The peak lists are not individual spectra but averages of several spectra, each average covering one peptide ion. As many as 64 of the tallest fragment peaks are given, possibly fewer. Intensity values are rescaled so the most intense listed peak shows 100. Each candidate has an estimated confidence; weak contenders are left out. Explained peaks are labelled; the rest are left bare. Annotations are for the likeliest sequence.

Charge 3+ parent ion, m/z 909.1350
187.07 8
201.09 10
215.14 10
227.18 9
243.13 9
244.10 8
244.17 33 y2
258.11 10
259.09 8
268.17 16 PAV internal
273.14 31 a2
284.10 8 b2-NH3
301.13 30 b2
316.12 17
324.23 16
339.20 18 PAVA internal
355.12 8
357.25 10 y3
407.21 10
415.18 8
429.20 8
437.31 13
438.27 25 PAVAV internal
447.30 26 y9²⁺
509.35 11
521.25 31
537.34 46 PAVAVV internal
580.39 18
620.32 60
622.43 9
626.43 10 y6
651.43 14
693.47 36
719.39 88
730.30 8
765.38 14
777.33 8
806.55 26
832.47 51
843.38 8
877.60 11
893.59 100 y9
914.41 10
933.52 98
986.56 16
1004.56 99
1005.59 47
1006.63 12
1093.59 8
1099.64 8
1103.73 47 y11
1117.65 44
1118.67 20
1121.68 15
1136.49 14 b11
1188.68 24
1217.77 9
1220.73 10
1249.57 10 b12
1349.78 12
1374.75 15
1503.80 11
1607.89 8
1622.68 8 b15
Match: NWSGFGGALDMLEEN(+0.98)PLPAVAVVIPK
Estimated confidence: very likely, 90%
Elemental formula: C125H193N29O37S
Monoisotopic mass: 2724.3833 Da
Intensity explained: 30%
Protein: Cell division protein FtsX (ftsX, P0AC30)
Species: Escherichia coli

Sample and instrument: The material is from Escherichia coli. The data were collected using HCD fragmentation.